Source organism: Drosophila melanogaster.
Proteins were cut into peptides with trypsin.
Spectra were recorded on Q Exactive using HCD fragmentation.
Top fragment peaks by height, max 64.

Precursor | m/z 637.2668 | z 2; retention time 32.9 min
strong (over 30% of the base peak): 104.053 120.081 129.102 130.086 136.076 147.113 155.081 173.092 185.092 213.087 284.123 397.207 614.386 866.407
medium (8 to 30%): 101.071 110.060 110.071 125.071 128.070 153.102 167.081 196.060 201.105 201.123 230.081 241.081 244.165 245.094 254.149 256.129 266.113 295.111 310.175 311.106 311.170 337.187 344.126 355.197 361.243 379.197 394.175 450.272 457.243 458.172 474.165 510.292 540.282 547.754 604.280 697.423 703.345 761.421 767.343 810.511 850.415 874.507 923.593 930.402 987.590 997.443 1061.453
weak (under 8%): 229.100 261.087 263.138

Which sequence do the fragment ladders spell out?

With m/z 637.2668 and charge 2+, the precursor has a neutral mass of 1272.519 Da.

Reading from the C-terminal end, the y series starts at water plus a proton (19.018):
y1 147.113: +128.095 = K
y2 310.175: +163.062 = Y
y3 457.243: +147.068 = F
y4 604.280: +147.037 = M(+15.99)
y5 767.343: +163.063 = Y
y6 930.402: +163.059 = Y
y7 1061.453: +131.051 = M
From the final y ion to the full peptide (MH+): 212.07 = a gap (could be D + P, in either order)

b-ion series, N-terminus onward, starting at 1.007 (a proton):
b2 213.087: +212.080 = a gap (could be D + P, in either order)
b3 344.126: +131.039 = M

That gives [gap 212.080]MYYM[Oxidation]FYK; these steps do not settle the rest.

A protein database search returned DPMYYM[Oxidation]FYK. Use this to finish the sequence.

DP weighs 212.080, for the gap of 212.080.
The peptide's calculated mass is 1272.520 Da.

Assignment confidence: secure
Assignments:
| m/z | ion |
|---|---|
| 104.05 | immonium M |
| 120.08 | immonium F |
| 129.10 | y1-H2O |
| 130.09 | y1-NH3 |
| 136.08 | immonium Y |
| 147.11 | y1 |
| 185.09 | a2 |
| 213.09 | b2 |
| 310.18 | y2 |
| 344.13 | b3 |
| 457.24 | y3 |
| 458.17 | internal MYY |
| 474.17 | internal YYM[Oxidation] |
| 540.28 | y4-CH4SO |
| 604.28 | y4 |
| 703.35 | y5-CH4SO |
| 767.34 | y5 |
| 866.41 | y6-CH4SO |
| 930.40 | y6 |
| 997.44 | y7-CH4SO |
| 1061.45 | y7 |